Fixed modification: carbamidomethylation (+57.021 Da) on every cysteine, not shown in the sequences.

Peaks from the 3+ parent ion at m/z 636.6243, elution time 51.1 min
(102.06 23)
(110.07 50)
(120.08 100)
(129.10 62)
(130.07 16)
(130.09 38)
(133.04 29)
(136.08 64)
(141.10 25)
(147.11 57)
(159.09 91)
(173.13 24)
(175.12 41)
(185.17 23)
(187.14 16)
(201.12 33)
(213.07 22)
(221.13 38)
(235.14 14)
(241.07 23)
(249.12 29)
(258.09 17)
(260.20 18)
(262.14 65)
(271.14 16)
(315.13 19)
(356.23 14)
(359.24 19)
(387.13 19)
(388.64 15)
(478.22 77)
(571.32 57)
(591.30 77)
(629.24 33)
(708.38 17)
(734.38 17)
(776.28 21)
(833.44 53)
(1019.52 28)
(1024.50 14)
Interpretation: CPEQGGM(ox)IWK(gg)ISEDK
ID confidence: 99%
Modifications: oxidation on M7 and a diglycine remnant of ubiquitin on K10; Molecular formula: C80H126N22O28S2; Monoisotopic mass: 1906.8553 Da; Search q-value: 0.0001; From protein: C1GALT1-specific chaperone 1 (C1GALT1C1, Q96EU7); Residues: 207-221; Taxon: Homo sapiens; Precursor neutral mass: 1906.851 Da; Order not fixed by the main ion series: C1-P2, Q4-G6, S12-E13
Matched peaks: [(102.06, "imm E"), (129.10, "y1-18"), (130.09, "y1-17"), (133.04, "a1"), (147.11, "y1"), (159.09, "imm W"), (173.13, "internal IS-28"), (201.12, "internal IS"), (258.09, "b2"), (262.14, "y2"), (356.23, "internal K(gg)I"), (387.13, "b3"), (478.22, "y4"), (591.30, "y5"), (629.24, "b6"), (776.28, "b7"), (833.44, "y6"), (1019.52, "y7")]

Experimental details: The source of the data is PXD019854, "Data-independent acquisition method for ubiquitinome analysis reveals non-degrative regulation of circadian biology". This sample is of Homo sapiens origin. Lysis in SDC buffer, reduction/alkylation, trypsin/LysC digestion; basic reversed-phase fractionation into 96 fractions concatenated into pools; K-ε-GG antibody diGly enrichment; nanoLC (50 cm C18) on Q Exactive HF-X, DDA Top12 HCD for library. Sample details: strain: U2OS; material: cells; treatment: MG132 (proteasome inhibitor); dose: 10 µM; time: 4 h; medium: DMEM with 10% fetal bovine serum; extract: diGly (K-ε-GG) antibody enrichment; fraction: pool P2. Protease used: trypsin. Fragmented by HCD.